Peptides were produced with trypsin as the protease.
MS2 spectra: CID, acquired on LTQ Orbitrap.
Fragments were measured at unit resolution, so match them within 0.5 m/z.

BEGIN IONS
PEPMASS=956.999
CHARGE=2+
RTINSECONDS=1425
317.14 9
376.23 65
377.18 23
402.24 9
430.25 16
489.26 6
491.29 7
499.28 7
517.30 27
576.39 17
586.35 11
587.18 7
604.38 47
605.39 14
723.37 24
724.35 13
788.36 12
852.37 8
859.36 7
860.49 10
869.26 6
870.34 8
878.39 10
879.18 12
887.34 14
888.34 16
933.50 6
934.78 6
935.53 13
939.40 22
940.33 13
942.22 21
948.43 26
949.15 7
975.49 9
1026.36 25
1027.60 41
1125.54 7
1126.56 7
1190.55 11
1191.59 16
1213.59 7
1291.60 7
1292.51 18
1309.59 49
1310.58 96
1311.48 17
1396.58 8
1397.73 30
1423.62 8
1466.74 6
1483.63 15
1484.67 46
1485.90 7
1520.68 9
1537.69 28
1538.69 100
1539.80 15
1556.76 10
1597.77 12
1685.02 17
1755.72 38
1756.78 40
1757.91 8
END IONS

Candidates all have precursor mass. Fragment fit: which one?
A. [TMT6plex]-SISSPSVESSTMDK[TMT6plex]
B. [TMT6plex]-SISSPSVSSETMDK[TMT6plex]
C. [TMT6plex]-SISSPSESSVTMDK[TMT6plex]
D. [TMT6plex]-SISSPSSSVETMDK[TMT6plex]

B, that is, [TMT6plex]-SISSPSVSSETMDK[TMT6plex].

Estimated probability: 0.99
Ions assigned:
317.14  b1
376.23  y1
377.18  y1 iso1
402.24  a2
430.25  b2
489.26  a3
491.29  y2
499.28  b3-H2O
517.30  b3
576.39  a4
586.35  b4-H2O
604.38  b4
605.39  b4 iso1
723.37  y4
724.35  y4 iso1
788.36  b6
852.37  y5
870.34  b7-NH3
887.34  b7
939.40  y6
940.33  y6 iso1
1026.36  y7
1125.54  y8
1190.55  b10
1292.51  y10-NH3
1309.59  y10
1396.58  y11
1466.74  y12-NH3
1483.63  y12
1537.69  b13